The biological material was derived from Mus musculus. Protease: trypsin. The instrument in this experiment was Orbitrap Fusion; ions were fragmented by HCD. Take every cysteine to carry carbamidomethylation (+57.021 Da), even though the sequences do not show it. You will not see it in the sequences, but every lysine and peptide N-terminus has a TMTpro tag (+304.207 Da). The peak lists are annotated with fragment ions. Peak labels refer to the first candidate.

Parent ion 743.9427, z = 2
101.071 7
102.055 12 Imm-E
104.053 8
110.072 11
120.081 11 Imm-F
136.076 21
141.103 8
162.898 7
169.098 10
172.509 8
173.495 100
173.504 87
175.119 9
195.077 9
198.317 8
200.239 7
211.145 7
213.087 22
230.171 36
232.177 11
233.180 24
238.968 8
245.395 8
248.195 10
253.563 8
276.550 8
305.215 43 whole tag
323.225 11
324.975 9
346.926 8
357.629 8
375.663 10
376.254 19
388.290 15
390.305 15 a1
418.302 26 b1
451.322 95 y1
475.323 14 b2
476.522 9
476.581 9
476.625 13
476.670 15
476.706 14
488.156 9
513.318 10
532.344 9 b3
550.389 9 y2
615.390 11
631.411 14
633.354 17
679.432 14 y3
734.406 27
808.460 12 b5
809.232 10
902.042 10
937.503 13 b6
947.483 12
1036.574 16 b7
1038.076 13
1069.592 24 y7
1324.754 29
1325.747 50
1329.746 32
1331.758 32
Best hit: IGGFEEVK
Estimated probability: 99%
Formula: C56[13C]14H113N11[15N]4O19
Monoisotopic mass: 1485.8688 Da
Precursor mass error: +1.4 ppm
Intensity explained: 27%
Cleavages seen: 6 of 7
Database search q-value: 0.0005
Species: Mus musculus
Measured neutral mass: 1485.871 Da
Stretches of unproven order: F4-E5